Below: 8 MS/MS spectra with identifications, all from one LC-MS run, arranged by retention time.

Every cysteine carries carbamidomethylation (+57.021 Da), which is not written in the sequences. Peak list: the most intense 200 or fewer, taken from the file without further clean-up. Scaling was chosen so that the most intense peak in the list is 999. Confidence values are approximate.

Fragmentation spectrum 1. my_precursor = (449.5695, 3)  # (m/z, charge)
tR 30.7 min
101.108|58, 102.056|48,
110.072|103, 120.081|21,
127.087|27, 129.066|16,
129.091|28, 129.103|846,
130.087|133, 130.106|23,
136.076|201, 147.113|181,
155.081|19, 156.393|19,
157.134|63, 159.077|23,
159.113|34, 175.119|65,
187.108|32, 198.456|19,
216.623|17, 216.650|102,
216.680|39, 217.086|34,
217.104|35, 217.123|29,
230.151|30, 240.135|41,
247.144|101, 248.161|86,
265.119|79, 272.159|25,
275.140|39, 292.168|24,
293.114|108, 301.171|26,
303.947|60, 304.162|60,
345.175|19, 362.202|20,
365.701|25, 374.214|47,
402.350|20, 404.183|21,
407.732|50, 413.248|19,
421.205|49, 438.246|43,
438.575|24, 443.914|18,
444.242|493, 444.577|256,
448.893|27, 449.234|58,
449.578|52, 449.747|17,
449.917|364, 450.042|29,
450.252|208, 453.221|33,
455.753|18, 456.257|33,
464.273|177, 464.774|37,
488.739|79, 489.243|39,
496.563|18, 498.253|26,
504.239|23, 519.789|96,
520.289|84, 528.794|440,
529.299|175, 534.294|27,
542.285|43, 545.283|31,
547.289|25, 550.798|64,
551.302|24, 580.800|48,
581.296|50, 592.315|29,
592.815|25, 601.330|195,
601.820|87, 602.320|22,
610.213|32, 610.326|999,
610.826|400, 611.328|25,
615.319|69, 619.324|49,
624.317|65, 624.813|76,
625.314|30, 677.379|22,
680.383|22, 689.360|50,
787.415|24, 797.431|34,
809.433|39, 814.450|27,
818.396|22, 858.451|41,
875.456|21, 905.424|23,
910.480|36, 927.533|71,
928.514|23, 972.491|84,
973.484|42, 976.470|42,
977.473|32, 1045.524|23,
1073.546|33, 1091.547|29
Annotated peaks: y1 175.119, y2 304.162, y3^2 217.104, y4 504.239, y6 689.360, y7 818.396, y8^2 453.221, y9 976.470, y9^2 488.739, y10^2 545.283, y11^2 580.800, y12^2 624.317, b2 187.108, b3-H2O 240.135, a2 159.113, a3 230.151, imm. K 101.108, imm. E 102.056, y9^2 M+1 489.243, y11^2 M+1 581.296, y12^2 M+1 624.813, y12^2 M+2 625.314, y9 M+1 977.473
Top candidate: VSAIASEGKAEER (confidence 0.90)
Mods: none; Precursor error: +2.2 ppm

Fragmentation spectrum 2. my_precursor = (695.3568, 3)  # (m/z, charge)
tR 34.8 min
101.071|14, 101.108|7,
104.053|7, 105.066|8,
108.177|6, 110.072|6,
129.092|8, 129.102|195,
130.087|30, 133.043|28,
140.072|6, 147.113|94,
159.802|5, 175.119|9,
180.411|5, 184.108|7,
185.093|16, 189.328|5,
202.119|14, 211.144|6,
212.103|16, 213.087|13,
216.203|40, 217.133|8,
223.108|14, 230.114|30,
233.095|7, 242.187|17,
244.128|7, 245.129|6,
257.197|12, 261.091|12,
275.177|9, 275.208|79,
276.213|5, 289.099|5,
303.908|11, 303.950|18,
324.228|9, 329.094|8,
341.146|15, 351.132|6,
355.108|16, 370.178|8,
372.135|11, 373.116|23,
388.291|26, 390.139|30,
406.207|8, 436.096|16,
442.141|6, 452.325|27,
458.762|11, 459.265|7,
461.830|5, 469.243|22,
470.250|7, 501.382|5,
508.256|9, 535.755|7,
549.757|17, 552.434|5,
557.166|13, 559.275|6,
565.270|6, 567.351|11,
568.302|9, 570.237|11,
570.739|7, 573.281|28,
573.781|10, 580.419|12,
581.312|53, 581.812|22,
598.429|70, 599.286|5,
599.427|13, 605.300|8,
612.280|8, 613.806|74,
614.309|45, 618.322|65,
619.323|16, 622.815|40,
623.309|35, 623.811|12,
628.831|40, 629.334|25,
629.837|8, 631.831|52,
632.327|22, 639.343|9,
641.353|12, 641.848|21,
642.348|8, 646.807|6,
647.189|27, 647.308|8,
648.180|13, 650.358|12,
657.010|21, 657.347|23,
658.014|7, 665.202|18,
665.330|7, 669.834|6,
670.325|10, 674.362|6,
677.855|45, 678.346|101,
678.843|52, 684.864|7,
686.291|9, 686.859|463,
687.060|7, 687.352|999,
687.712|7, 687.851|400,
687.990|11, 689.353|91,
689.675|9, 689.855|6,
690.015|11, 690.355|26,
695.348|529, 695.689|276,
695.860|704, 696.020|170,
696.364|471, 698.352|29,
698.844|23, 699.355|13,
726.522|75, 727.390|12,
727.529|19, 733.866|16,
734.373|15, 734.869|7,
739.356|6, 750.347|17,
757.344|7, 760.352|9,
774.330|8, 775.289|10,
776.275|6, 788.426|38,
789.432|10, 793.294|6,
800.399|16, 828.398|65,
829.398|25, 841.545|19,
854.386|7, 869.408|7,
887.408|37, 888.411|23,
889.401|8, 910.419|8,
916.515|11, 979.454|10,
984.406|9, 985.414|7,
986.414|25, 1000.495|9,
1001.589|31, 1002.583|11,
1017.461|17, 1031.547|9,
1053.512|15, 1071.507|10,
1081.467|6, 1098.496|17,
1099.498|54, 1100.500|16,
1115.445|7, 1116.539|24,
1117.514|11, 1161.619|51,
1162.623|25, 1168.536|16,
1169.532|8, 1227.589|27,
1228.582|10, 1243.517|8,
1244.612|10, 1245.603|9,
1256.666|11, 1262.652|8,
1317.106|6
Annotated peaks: y1 175.119, y6 618.322, y7 689.353, y8 788.426, y9 916.515, y9^2 458.762, y10 1031.547, y13 1256.666, y13^2 628.831, y21^3 657.010, b6 599.286, b7 670.325, b8 757.344, b9 828.398, b12 1053.512, b13 1168.536, b15^2 698.352, b16^2 733.866, b8-H2O 739.356, b8-H2O^2 370.178, a9 800.399, precursor-NH3^3 689.675, imm. K 101.108, y9^2 M+1 459.265, y6 M+1 619.323, y13^2 M+1 629.334, y13^2 M+2 629.837, y21^3 M+1 657.347, precursor-NH3^3 M+1 690.015, precursor-NH3^3 M+2 690.355, b16^2 M+1 734.373, b16^2 M+2 734.869, y8 M+1 789.432, b9 M+1 829.398, b13 M+1 1169.532
Top candidate: DRNAAAASAPGADKVAPGTSTR (confidence 0.90)
Mods: none; Precursor error: +3.8 ppm
Further peaks fit a co-eluting peptide: MEELHSQEMQK/2 at m/z 695.31, with y1 147.113, b2 261.091, y6 750.347, y7 887.408, b8 984.406, b9 1115.445

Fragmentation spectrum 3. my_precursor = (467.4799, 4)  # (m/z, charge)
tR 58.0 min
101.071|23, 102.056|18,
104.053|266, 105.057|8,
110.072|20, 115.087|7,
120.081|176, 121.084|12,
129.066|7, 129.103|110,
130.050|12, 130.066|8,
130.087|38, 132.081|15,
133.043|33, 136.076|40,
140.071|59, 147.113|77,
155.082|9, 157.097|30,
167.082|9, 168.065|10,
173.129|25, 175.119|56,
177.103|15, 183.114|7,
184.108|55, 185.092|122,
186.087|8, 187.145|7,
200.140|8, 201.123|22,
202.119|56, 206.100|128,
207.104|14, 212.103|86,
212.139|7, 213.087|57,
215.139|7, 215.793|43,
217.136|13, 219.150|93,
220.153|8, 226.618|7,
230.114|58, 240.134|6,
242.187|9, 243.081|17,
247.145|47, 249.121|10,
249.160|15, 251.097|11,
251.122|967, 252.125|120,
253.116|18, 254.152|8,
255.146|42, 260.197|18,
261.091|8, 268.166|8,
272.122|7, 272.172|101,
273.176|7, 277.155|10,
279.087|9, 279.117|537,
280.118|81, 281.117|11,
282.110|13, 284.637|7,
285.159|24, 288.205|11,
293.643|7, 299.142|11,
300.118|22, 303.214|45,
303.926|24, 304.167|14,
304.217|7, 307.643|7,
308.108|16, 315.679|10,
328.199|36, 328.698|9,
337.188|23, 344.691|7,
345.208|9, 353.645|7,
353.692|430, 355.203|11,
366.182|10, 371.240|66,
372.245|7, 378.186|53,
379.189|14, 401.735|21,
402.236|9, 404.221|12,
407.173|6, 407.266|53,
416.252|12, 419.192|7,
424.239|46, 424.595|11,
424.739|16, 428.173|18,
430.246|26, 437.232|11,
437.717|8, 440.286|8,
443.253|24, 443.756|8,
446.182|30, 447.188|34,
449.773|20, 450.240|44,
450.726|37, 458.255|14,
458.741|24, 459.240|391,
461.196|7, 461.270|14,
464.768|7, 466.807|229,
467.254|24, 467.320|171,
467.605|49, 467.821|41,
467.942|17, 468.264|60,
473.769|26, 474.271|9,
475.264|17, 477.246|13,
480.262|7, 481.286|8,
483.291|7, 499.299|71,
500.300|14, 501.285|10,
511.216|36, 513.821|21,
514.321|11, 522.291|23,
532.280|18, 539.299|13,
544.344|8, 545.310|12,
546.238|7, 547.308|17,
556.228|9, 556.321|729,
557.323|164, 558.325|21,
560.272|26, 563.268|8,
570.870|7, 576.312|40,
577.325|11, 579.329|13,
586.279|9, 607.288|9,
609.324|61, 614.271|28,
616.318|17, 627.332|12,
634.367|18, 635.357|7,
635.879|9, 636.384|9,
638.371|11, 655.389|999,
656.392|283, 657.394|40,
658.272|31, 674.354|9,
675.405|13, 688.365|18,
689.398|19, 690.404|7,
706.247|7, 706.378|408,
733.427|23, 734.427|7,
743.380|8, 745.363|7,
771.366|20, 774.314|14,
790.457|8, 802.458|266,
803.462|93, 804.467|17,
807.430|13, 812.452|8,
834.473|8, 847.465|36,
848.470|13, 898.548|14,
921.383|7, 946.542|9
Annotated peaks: y1 175.119, y2 303.214, y4 475.264, y5 576.312, y6 689.398, y6^2 345.208, y8 847.465, y8^2 424.239, y9 946.542, y9^2 473.769, y10^2 547.308, b3 446.182, b4^2 272.122, b5 614.271, b5^2 307.643, b6 774.314, b7 921.383, b7^2 461.196, y9-H2O^2 464.768, b3-H2O 428.173, a1 102.056, a5 586.279, imm. F 120.081, imm. C(cam) 133.043, imm. F M+1 121.084, y2 M+1 304.217, y8^2 M+1 424.739, y9^2 M+1 474.271, y6 M+1 690.404, y8 M+1 848.470
Top candidate: ERCPACFVGTITGDKR (confidence 0.90)
Mods: only the fixed ones; Precursor error: +1.5 ppm
Further peaks fit a co-eluting peptide: MFVGQVPR/2 at m/z 467.25, with y2 272.172, b2 279.117, y3 371.240, b3 378.186, y4 499.299, y5 556.321, b5 563.268, y6 655.389, y7 802.458

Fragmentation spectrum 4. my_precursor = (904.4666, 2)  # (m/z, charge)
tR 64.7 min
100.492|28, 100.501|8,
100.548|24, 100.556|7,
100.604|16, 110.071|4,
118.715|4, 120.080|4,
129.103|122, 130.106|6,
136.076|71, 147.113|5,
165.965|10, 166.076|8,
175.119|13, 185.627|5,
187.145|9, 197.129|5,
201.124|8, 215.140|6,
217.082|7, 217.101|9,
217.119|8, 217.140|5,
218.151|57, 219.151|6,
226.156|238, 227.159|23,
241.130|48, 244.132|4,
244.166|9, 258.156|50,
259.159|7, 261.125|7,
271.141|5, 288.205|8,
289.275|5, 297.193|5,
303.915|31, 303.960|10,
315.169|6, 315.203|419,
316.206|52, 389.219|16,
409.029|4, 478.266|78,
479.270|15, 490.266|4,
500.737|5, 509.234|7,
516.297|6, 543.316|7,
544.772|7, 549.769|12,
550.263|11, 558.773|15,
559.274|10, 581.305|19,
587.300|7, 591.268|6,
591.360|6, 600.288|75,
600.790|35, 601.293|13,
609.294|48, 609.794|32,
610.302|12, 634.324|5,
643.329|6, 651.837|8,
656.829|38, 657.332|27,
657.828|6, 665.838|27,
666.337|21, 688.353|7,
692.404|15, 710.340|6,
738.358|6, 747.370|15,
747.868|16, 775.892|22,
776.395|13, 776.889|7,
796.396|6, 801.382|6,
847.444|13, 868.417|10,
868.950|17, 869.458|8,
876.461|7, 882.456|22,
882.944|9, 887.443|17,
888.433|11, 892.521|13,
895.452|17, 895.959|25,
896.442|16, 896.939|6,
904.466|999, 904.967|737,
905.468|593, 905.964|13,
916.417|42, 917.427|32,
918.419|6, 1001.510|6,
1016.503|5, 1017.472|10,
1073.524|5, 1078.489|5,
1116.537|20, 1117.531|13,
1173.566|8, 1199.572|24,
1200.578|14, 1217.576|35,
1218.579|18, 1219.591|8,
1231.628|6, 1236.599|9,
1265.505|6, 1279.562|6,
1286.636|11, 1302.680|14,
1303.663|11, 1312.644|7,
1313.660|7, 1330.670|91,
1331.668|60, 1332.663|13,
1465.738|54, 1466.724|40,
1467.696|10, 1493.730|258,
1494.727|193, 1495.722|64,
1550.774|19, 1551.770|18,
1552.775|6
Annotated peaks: y2 218.151, y3 315.203, y4 478.266, y5 591.360, y6 692.404, y8 892.521, y14 1550.774, y14^2 775.892, b2 258.156, b5 581.305, b7 801.382, b8 916.417, b9 1017.472, b9^2 509.234, b10 1116.537, b10^2 558.773, b11 1217.576, b11^2 609.294, b12 1330.670, b12^2 665.838, b13 1493.730, b13^2 747.370, y2-NH3 201.124, y3-H2O 297.193, b2-NH3 241.130, b10-H2O^2 549.769, b10-NH3^2 550.263, b11-H2O 1199.572, b11-H2O^2 600.288, b12-H2O 1312.644, b12-NH3 1313.660, b12-H2O^2 656.829, b13-H2O^2 738.358, a12 1302.680, a13 1465.738, precursor-H2O^2 895.452, precursor-NH3^2 895.959, precursor^2 904.466, int. TL-CO 187.145, int. TL-H2O 197.129, int. TL 215.140, int. DT 217.082, int. PK 226.156, int. YP 261.125, int. YPK 389.219, imm. Y 136.076, int. PK M+1 227.159, b2 M+1 259.159, y3 M+1 316.206, y4 M+1 479.270, b10^2 M+1 559.274, b11-H2O^2 M+1 600.790, b11-H2O^2 M+2 601.293, b11^2 M+1 609.794, b12-H2O^2 M+1 657.332, b12-H2O^2 M+2 657.828, b12^2 M+1 666.337, b13^2 M+1 747.868, y14^2 M+1 776.395, precursor^2 M+1 904.967, precursor^2 M+2 905.468, precursor^2 M+3 905.964, b8 M+1 917.427, b10 M+1 1117.531, b11-H2O M+1 1200.578, b11 M+1 1218.579, b11 M+2 1219.591, b12 M+1 1331.668, b12 M+2 1332.663, b13 M+1 1494.727, b13 M+2 1495.722, y14 M+1 1551.770, y14 M+2 1552.775
Top candidate: TRPPEGYDTVTLYPKA (confidence 0.99)
Mods: none; Precursor error: +1.9 ppm

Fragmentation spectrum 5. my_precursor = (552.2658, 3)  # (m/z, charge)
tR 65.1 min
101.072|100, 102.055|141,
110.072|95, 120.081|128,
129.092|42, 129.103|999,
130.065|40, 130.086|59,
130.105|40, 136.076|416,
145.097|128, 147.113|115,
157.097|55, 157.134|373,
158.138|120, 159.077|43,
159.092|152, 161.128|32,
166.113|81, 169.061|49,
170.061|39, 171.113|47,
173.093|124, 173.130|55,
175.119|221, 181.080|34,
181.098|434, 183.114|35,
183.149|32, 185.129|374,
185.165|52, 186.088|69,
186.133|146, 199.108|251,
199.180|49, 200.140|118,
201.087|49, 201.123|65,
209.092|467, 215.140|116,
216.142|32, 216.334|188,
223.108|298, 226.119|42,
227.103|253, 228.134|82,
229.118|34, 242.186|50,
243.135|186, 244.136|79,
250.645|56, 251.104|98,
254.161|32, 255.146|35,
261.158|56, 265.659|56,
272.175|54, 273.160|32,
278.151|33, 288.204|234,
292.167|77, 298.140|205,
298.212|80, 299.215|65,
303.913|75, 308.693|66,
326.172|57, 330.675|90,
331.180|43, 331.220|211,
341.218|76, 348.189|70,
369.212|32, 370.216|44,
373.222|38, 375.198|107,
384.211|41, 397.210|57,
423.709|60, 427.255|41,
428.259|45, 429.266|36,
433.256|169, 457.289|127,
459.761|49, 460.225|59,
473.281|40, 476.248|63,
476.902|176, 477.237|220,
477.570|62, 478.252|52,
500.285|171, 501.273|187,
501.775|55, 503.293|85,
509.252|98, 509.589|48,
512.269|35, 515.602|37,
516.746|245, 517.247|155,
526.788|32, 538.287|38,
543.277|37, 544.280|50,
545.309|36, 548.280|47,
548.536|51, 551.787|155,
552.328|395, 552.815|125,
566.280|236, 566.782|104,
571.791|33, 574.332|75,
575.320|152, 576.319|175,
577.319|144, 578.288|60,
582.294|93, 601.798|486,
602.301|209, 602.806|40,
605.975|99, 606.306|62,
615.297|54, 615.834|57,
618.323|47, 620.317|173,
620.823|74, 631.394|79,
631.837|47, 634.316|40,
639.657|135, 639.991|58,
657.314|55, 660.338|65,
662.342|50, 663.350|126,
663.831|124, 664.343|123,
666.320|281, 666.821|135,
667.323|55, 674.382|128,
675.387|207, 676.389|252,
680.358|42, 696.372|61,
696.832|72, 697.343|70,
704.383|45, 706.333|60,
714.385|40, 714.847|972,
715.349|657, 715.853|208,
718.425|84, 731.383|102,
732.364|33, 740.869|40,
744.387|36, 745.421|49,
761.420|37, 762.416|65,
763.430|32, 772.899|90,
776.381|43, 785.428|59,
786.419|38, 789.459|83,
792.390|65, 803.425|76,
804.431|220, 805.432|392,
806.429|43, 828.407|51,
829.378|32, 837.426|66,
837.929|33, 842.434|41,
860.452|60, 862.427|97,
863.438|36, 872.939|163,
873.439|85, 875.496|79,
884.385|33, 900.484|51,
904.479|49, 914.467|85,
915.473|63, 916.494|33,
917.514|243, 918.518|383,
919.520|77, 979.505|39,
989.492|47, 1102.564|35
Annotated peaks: y1 175.119, y2 331.220, y2^2 166.113, y4^2 273.160, y5 660.338, y5^2 330.675, y7^2 423.709, y8^2 516.746, y9^2 566.280, y10^2 601.798, y11^2 666.320, y12^2 714.847, y12^3 476.902, y13^3 509.252, b2 227.103, y7-NH3 829.378, y11-H2O^2 657.314, y12-NH3^2 706.333, b2-H2O 209.092, a1 102.055, a2 199.108, int. PEA 298.140, int. PEAV 397.210, imm. W 159.092, y5^2 M+1 331.180, y12^3 M+1 477.237, y12^3 M+2 477.570, y13^3 M+1 509.589, y8^2 M+1 517.247, y9^2 M+1 566.782, y10^2 M+1 602.301, y10^2 M+2 602.806, y11^2 M+1 666.821, y11^2 M+2 667.323, y12^2 M+1 715.349, y12^2 M+2 715.853
Top candidate: EPPEAVWADDVDRR (confidence 0.99)
Mods: none; Precursor error: +0.5 ppm
Further peaks fit a co-eluting peptide: ALLEVVQSGGK/2 at m/z 550.82, with y1 147.113, b2 185.129, y3 261.158, b3 298.212, y4 348.189, b4 427.255, y5 476.248, y7 674.382, y8 803.425

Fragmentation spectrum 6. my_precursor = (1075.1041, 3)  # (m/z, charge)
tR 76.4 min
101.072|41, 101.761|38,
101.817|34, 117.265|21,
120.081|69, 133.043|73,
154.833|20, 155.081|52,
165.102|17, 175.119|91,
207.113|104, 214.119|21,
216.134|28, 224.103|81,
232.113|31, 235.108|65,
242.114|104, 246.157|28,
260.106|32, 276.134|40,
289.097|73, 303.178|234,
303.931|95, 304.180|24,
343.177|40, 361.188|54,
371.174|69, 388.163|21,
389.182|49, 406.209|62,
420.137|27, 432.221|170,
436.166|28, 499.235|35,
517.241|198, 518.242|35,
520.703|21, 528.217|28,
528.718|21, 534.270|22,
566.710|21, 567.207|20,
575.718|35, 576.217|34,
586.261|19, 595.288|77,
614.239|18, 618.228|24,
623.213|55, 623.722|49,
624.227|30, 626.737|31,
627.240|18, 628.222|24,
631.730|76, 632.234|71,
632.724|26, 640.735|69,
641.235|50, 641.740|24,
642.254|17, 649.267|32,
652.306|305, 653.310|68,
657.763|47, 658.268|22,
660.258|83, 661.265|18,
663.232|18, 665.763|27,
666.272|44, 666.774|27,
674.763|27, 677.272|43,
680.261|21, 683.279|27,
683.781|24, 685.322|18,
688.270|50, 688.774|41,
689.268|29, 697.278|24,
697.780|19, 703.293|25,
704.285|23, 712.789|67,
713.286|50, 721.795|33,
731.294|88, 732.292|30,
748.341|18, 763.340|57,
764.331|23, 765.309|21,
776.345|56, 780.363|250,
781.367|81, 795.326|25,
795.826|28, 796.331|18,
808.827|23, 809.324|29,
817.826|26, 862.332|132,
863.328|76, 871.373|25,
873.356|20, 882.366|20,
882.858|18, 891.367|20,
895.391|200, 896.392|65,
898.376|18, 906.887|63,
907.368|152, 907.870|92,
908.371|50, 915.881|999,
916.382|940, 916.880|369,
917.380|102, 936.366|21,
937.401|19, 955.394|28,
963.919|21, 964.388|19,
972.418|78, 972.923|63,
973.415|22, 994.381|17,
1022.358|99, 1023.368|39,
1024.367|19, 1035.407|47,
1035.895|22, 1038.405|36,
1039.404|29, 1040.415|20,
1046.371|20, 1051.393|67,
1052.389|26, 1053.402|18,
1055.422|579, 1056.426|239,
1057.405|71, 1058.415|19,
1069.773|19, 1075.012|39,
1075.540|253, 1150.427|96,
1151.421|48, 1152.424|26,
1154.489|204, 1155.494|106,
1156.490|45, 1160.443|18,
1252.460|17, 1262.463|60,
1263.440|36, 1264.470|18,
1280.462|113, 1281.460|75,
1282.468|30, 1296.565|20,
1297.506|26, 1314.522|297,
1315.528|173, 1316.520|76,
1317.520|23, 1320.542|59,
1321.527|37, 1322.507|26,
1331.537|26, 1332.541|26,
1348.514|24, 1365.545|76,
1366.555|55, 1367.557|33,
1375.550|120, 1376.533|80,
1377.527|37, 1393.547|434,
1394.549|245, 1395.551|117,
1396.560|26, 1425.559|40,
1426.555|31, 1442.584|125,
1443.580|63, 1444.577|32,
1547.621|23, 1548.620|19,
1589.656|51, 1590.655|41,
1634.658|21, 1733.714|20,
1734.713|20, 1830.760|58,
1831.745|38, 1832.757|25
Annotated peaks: y1 175.119, y2 246.157, y3 303.178, y4 432.221, y5 595.288, y6 652.306, y7 780.363, y8 895.391, y9 1055.422, y9^2 528.217, y10 1154.489, y11 1314.522, y11^2 657.763, y12 1442.584, y12^2 721.795, y13 1589.656, y13^2 795.326, y15 1733.714, y16 1830.760, y16^2 915.881, y17^2 972.418, b2 235.108, b6 660.258, b7 731.294, b11 1280.462, b11^2 640.735, b12 1393.547, b12^2 697.278, b14 1547.621, b15 1634.658, b15^2 817.826, b16^2 891.367, b17^2 955.394, b18^2 1035.407, y7-NH3 763.340, y9-NH3 1038.405, y11-NH3 1297.506, y12-NH3 1425.559, y12-H2O^2 712.789, y16-NH3^2 907.368, y17-NH3^2 963.919, b11-H2O 1262.463, b11-NH3 1263.440, b11-H2O^2 631.730, b12-H2O^2 688.270, b14-H2O^2 765.309, b15-H2O^2 808.827, b15-NH3^2 809.324, b16-H2O^2 882.366, a2 207.113, a11 1252.460, a12 1365.545, int. PG 155.081, int. PGS-H2O 224.103, int. CV-CO 232.113, int. PGS 242.114, int. CV 260.106, int. FQ 276.134, int. CQ 289.097, int. QCV 388.163, int. PGSF 389.182, int. CVC 420.137, int. FQC 436.166, int. PGSFQ 517.241, int. PGSFQC 677.272, imm. Q 101.072, imm. F 120.081, imm. C(cam) 133.043, y3 M+1 304.180, int. PGSFQ M+1 518.242, y9^2 M+1 528.718, b11-H2O^2 M+1 632.234, b11^2 M+1 641.235, b11^2 M+2 641.740, y6 M+1 653.310, y11^2 M+1 658.268, b6 M+1 661.265, b12-H2O^2 M+1 688.774, b12^2 M+1 697.780, y12-H2O^2 M+1 713.286, b7 M+1 732.292, y7 M+1 781.367, y13^2 M+1 795.826, y13^2 M+2 796.331, y8 M+1 896.392, y16-NH3^2 M+1 907.870, y16-NH3^2 M+2 908.371, y16^2 M+1 916.382, y16^2 M+2 916.880, y16^2 M+3 917.380, y17^2 M+1 972.923, y9-NH3 M+1 1039.404, y9-NH3 M+2 1040.415, y9 M+1 1056.426, y10 M+1 1155.494, y10 M+2 1156.490, b11 M+1 1281.460, b11 M+2 1282.468, y11 M+1 1315.528, y11 M+2 1316.520, y11 M+3 1317.520, a12 M+1 1366.555, a12 M+2 1367.557, b12 M+1 1394.549, b12 M+2 1395.551, b12 M+3 1396.560, y12-NH3 M+1 1426.555, y12 M+1 1443.580, y12 M+2 1444.577, b14 M+1 1548.620, y13 M+1 1590.655, y15 M+1 1734.713
Top candidate: SFCGAHAM[Oxidation]CQNLPGSFQCVCDQGYEGAR (confidence 0.99)
Mods: oxidation on M8; Precursor error: +2.2 ppm

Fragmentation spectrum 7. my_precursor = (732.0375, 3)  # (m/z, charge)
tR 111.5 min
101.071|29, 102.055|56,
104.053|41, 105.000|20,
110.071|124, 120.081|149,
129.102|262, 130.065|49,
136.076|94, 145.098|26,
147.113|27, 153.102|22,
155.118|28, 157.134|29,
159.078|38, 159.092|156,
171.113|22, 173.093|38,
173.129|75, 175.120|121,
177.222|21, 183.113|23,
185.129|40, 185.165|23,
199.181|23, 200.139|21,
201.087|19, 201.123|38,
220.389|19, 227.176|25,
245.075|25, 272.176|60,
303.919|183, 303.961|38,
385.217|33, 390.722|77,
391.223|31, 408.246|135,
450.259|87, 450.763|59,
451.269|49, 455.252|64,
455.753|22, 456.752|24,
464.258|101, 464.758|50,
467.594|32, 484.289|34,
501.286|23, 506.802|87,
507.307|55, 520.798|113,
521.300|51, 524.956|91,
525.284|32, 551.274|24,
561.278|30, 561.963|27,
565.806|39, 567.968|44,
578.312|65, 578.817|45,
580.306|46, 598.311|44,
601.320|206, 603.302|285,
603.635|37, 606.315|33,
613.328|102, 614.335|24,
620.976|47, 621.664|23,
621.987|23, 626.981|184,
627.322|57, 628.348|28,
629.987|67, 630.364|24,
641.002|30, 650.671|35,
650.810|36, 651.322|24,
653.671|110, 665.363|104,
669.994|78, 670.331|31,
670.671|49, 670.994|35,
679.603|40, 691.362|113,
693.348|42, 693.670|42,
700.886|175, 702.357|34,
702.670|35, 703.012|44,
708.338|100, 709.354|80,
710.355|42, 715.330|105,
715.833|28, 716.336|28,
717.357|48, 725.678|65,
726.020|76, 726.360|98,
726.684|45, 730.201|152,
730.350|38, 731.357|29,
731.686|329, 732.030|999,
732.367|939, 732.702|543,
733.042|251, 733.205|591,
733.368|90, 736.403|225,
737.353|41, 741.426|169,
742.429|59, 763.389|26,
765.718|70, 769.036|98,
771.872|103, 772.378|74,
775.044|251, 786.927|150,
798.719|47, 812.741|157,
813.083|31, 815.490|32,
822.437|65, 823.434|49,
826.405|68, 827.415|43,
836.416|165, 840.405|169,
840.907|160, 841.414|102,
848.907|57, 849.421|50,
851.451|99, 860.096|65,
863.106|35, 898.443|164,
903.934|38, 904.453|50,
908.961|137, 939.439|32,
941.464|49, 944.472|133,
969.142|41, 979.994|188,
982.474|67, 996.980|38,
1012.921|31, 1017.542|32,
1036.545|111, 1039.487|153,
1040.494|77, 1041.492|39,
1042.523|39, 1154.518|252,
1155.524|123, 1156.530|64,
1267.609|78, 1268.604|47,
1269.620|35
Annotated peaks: y1 175.120, y4 580.306, y5 709.354, y6 822.437, y7 982.474, y8 1039.487, y9 1154.518, y10 1267.609, b3 385.217, b4 484.289, b5 613.328, b6 741.426, b7^2 464.258, b8^2 520.798, b9^2 578.312, b7-H2O^2 455.252, b10-NH3^2 598.311, imm. E 102.055, imm. Y 136.076, imm. W 159.092, b7-H2O^2 M+1 455.753, b7^2 M+1 464.758, b8^2 M+1 521.300, b9^2 M+1 578.817, b5 M+1 614.335, y5 M+1 710.355, b6 M+1 742.429, y6 M+1 823.434, y8 M+1 1040.494, y8 M+2 1041.492, y9 M+1 1155.524, y9 M+2 1156.530, y10 M+1 1268.604
Top candidate: RLDVEKWIDGCLEELYR (confidence 0.99)
Mods: only the fixed ones; Precursor error: +0.8 ppm

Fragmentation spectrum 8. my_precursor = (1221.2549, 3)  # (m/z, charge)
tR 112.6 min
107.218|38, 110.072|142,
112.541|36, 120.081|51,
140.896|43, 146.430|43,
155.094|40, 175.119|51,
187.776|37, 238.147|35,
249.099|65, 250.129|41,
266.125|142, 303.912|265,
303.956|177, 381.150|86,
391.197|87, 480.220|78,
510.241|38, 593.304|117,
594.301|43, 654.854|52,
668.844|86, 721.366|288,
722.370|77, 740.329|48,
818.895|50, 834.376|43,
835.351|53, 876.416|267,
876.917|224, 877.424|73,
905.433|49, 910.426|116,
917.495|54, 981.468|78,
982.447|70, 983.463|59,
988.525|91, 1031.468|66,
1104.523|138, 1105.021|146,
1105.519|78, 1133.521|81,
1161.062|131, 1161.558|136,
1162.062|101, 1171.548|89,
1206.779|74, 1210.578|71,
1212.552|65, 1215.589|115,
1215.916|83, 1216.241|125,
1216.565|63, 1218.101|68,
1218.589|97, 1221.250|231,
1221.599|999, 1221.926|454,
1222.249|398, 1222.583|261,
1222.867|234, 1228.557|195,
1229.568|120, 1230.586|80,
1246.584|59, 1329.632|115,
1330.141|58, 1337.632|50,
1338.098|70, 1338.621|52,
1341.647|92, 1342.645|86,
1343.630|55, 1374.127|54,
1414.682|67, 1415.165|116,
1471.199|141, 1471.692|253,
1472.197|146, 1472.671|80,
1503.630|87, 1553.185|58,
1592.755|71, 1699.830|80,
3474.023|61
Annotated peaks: y1 175.119, y3 391.197, y6 740.329, y8 910.426, y10 1171.548, y11 1228.557, y12 1341.647, y24^2 1337.632, y27^2 1471.199, b2 266.125, b3 381.150, b4 480.220, b5 593.304, b6 721.366, b8 917.495, b9 988.525, b13^2 668.844, b15^2 818.895, b16^2 876.416, b18^2 982.447, b20^2 1104.523, b21^2 1161.062, b2-NH3 249.099, precursor-NH3^3 1215.589, precursor^3 1221.250, imm. H 110.072, imm. F 120.081, b6 M+1 722.370, b16^2 M+1 876.917, b16^2 M+2 877.424, b20^2 M+1 1105.021, b20^2 M+2 1105.519, b21^2 M+1 1161.558, b21^2 M+2 1162.062, precursor-NH3^3 M+1 1215.916, precursor-NH3^3 M+2 1216.241, precursor-NH3^3 M+3 1216.565, y11 M+1 1229.568, y12 M+1 1342.645, y27^2 M+1 1471.692, y27^2 M+2 1472.197
Top candidate: HQDVLQPVAGPGHWNDPDMLLIGNFGLSFDESR (confidence 0.99)
Mods: none; Precursor error: +0.2 ppm

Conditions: Species: Mus musculus. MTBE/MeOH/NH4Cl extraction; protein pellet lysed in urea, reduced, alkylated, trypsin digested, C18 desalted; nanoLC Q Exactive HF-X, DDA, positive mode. Conditions of this sample: genotype: wild type; health: healthy. Peptides were produced with trypsin as the protease. Recorded with HCD fragmentation (instrument: Q Exactive HF-X).